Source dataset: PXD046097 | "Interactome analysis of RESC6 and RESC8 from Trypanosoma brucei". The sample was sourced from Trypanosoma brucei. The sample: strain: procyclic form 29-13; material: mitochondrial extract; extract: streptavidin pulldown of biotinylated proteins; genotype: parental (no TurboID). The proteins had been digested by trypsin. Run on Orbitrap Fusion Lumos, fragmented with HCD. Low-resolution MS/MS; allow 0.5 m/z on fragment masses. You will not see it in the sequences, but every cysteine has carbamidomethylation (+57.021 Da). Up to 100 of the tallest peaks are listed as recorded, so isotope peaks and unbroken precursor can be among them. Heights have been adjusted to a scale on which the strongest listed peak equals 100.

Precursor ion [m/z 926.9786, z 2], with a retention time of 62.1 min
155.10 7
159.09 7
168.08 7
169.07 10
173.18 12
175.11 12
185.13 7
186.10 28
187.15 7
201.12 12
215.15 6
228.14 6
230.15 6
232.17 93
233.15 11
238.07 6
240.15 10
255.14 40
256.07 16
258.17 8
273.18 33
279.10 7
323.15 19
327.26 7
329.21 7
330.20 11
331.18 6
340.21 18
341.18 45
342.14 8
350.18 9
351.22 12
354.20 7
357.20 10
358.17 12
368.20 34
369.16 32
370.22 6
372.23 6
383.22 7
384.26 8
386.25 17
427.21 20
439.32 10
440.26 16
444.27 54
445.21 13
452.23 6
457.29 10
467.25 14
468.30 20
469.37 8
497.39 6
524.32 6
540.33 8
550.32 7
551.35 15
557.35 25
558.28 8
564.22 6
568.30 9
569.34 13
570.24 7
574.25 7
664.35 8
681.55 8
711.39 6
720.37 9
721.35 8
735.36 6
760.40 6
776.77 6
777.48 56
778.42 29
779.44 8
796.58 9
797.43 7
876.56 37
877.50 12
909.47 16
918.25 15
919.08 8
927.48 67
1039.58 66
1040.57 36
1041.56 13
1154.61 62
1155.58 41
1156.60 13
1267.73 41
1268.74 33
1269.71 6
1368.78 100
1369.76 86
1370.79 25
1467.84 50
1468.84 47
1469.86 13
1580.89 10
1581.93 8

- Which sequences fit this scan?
  QGSIVTLDYVGYLPDGR, probability 99%

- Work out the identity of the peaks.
  175.11: y1+, 232.17: y2+, 444.27: y4+, 557.35: y5+, 720.37: y6+, 777.48: y7+, 876.56: y8+, 1039.58: y9+, 1154.61: y10+, 1267.73: y11+, 1368.78: y12+, 1467.84: y13+, 1580.89: y14+, 186.10: b2+, 273.18: b3+, 386.25: b4+, 215.15: y2-NH3+, 329.21: y3-H2O+, 330.20: y3-NH3+, 427.21: y4-NH3+, 540.33: y5-NH3+, 760.40: y7-NH3+, 168.08: b2-H2O+, 169.07: b2-NH3+, 255.14: b3-H2O+, 368.20: b4-H2O+, 467.25: b5-H2O+, 468.30: b5-NH3+, 568.30: b6-H2O+, 569.34: b6-NH3+, 681.55: b7-H2O+, 796.58: b8-H2O+, 457.29: a5+, 918.25: precursor-H2O++, 445.21: y4+ isotope, 469.37: b5-NH3+ isotope, 558.28: y5+ isotope, 778.42: y7+ isotope, 877.50: y8+ isotope, 1040.57: y9+ isotope, 1155.58: y10+ isotope, 1268.74: y11+ isotope, 1369.76: y12+ isotope, 1468.84: y13+ isotope, 1581.93: y14+ isotope

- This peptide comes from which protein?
  peptidylprolyl isomerase (Tb07.28B13.650, Q57WF7), residues 23 to 39.

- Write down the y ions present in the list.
  y1, y2, y4, y5, y6, y7, y8, y9, y10, y11, y12, y13 and y14.

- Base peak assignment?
  m/z 1368.78, ion y12+, the last 12 residues (TLDYVGYLPDGR), charge 1+.